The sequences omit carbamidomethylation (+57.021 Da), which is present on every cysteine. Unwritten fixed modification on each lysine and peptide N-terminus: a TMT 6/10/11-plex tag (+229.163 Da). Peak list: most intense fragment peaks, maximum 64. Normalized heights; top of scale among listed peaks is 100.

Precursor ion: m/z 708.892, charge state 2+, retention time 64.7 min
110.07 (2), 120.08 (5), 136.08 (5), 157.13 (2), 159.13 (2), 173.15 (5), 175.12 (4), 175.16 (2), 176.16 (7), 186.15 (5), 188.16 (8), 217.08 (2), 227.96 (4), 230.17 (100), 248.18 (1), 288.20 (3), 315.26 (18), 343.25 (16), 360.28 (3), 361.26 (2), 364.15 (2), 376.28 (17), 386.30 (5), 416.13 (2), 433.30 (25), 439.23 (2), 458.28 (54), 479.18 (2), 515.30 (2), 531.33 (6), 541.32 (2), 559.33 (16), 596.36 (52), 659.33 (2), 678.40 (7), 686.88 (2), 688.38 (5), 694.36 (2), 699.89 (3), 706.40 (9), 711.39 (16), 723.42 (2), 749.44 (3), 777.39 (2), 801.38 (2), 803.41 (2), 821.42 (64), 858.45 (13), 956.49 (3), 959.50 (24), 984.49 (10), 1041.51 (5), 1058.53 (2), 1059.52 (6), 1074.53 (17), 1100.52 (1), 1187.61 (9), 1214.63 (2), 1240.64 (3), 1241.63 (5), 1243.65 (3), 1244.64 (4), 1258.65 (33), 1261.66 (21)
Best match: LDTFDYGK (firm)
Mods: only the fixed ones
Cleavages seen: 7 of 7
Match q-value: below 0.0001
Organism: Drosophila melanogaster
Observed mass: 1415.769 Da
Stretches of unproven order: none
Peak annotations: {"120.08": "imm F", "136.08": "imm Y", "217.08": "int. DT", "230.17": "cleaved tag", "315.26": "a1", "343.25": "b1", "364.15": "int. DTF", "376.28": "y1", "433.30": "y2", "458.28": "b2", "479.18": "int. DTFD", "531.33": "a3", "541.32": "b3-H2O", "559.33": "b3", "596.36": "y3", "678.40": "a4", "688.38": "b4-H2O", "694.36": "y4-NH3", "699.89": "precursor-H2O++", "706.40": "b4", "711.39": "y4", "803.41": "b5-H2O", "821.42": "b5", "858.45": "y5", "956.49": "a6", "959.50": "y6", "984.49": "b6", "1041.51": "b7", "1074.53": "y7"}

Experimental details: The sample comes from Drosophila melanogaster. The sample: material: embryos; time: 18-24 h after egg laying; extract: anti-HA immunoprecipitation; mixed conditions: BRWD3-HA IP and Oregon-R control IP, 3 replicates each. Protein digestion was performed with trypsin. MS/MS on Orbitrap Fusion, fragmentation by HCD.